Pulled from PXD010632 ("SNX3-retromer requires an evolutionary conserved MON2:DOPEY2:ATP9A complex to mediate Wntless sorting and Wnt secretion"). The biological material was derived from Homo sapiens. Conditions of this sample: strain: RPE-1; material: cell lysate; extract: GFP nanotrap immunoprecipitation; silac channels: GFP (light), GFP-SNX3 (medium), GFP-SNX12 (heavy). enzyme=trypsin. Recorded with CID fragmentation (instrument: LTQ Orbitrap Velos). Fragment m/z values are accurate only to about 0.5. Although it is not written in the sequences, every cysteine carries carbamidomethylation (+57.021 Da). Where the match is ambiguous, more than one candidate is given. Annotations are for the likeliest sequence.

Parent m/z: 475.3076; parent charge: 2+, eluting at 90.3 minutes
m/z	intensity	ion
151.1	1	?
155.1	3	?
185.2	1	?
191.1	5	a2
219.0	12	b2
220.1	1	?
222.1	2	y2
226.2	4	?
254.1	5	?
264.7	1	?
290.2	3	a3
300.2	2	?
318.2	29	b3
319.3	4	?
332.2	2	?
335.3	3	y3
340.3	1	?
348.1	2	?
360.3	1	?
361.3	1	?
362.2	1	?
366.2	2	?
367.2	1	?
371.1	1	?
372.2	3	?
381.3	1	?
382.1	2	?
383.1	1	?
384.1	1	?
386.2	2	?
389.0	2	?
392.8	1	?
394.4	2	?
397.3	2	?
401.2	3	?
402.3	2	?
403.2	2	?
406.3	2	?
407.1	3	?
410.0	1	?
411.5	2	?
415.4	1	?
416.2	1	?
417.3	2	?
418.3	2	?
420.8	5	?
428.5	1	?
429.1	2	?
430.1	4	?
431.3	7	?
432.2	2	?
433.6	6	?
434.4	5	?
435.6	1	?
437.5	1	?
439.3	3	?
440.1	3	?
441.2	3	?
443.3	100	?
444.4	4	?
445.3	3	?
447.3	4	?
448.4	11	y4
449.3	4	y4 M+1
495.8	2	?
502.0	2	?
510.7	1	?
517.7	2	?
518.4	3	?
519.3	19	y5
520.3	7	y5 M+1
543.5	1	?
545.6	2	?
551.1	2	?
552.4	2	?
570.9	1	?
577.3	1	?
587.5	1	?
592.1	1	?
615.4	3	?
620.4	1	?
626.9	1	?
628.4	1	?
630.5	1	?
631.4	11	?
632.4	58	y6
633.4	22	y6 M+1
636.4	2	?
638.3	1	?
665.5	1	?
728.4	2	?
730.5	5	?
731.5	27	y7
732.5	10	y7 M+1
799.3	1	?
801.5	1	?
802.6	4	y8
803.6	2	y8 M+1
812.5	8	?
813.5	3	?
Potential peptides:
  M[+15.9949]AVLALLAK[+4.0251] | very strong
Modified residues: oxidation on M1 and a SILAC label on K9; Formula: C43H76[2H]4N10O11S; Backbone bonds with an ion: 7 of 8; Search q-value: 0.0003; Taxon: Homo sapiens; Measured neutral mass: 948.601 Da